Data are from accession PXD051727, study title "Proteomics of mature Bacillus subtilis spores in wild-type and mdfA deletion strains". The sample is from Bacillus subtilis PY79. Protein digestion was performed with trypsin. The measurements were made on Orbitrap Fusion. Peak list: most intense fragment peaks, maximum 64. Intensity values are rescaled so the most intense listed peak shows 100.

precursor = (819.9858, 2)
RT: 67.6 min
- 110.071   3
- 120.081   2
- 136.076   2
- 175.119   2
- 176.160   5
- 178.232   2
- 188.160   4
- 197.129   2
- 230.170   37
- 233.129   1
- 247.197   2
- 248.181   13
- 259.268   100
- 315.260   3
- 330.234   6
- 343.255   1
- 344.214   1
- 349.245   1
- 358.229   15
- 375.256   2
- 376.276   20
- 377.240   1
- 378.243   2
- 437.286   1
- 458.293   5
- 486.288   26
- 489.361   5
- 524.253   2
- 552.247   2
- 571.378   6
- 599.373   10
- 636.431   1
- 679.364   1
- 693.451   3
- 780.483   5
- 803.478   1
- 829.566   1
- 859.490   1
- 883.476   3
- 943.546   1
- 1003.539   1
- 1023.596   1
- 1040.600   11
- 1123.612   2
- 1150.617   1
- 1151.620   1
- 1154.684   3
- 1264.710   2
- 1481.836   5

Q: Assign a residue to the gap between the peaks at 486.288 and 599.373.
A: Difference 113.085, in line with leucine or isoleucine (L/I) (residue mass 113.084).

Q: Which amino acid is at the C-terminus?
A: It is lysine (K).

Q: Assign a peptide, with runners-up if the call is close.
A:
1) (tmt)-QQLPYSGFIK(tmt), probability 0.99

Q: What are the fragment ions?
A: immonium F 120.081, immonium Y 136.076, intact tag 230.170, a(1)+ 330.234, b(1)+ 358.229, y(1)+ 376.276, a(2)+ 458.293, b(2)+ 486.288, y(2)+ 489.361, internal PYSGF 552.247, a(3)+ 571.378, b(3)+ 599.373, y(3)+ 636.431, y(4)+ 693.451, y(5)+ 780.483, b(5)+ 859.490, y(6)+ 943.546, b(7)+ 1003.539, y(7)+ 1040.600, b(8)+ 1150.617, b(8)+ isotope 1151.620, y(9)-NH3+ 1264.710

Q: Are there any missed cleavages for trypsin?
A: The peptide contains none.

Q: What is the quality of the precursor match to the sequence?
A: The deviation from the calculated m/z of 819.9846 is +1.4 ppm.

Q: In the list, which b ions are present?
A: b1, b2, b3, b5, b7 and b8.

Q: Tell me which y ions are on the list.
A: y1, y2, y3, y4, y5, y6 and y7.